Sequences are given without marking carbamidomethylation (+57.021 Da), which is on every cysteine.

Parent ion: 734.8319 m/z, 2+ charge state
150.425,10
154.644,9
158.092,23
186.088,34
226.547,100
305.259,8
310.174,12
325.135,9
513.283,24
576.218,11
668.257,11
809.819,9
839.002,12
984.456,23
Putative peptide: NAGQNPTMMDVYK
Confidence: fairly confident
Modifications: none
Formula: C61H97N17O21S2
Error: +0.4 ppm
Share of listed intensity explained: 35%
Protein match: Carbohydrate ABC transporter substrate-binding protein, CUT1 family (SAMN02745226_00049, A0A1M7RR52)
Taxon: Fervidobacterium gondwanense
Cleavage: one end was not made by the enzyme
Marked peaks: 310.174 y2, 984.456 y8, 186.088 b2, 158.092 a2, 576.218 int PTMMD

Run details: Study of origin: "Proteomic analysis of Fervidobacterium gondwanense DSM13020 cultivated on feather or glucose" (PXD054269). The biological material was derived from Fervidobacterium gondwanense DSM 13020. Recorded for this sample: strain: DSM 13020; genome: CP126501. Protease: trypsin. Analysis was carried out on Orbitrap Exploris 480.